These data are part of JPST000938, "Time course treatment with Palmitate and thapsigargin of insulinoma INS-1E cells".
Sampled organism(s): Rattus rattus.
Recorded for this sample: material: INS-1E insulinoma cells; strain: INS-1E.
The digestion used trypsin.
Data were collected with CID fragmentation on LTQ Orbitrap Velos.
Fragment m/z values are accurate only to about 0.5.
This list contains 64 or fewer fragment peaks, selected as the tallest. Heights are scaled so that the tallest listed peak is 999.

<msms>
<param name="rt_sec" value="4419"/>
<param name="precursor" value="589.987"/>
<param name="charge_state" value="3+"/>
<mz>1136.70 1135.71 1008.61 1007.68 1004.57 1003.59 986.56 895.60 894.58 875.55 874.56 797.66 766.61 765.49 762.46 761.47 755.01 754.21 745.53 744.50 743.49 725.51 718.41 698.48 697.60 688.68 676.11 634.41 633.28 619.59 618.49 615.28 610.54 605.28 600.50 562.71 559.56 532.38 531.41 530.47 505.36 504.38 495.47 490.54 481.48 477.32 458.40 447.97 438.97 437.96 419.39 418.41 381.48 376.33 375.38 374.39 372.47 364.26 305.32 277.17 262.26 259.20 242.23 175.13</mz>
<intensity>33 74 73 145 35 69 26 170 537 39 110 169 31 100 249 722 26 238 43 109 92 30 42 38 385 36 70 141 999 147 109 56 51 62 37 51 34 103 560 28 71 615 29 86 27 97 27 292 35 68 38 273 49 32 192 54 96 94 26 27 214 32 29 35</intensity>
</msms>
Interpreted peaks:
ion	m/z
y1	175.13
y2	262.26
y3	375.38
y4	504.38
y6	761.47
y6 2+	381.48
y7	874.56
y7 2+	437.96
y8	1003.59
y10 2+	619.59
y11 2+	676.11
b1	418.41
b2	531.41
b3	618.49
b4	765.49
b5	894.58
b5 2+	447.97
b6	1007.68
b7	1135.71
b9 2+	697.60
b10 2+	754.21
b11 2+	797.66
y6-H2O	743.49
y6-H2O 2+	372.47
y8-NH3	986.56
b3-H2O	600.50
b6-H2O 2+	495.47
y5 or b8 2+	633.28
y3 iso1	376.33
b1 iso1	419.39
y4 iso1	505.36
b2 iso1	532.38
y6 iso1	762.46
b4 iso1	766.61
y7 iso1	875.55
b5 iso1	895.60
y8 iso1	1004.57
b6 iso1	1008.61
b7 iso1	1136.70
Suggested sequence: [iTRAQ8plex]-LLSM[Oxidation]ELQEELSR
Confidence: confident, 99%
Other candidates: -
Backbone bonds with an ion: 11 of 11
Measured neutral mass: 1766.939 Da
Stretches of unproven order: none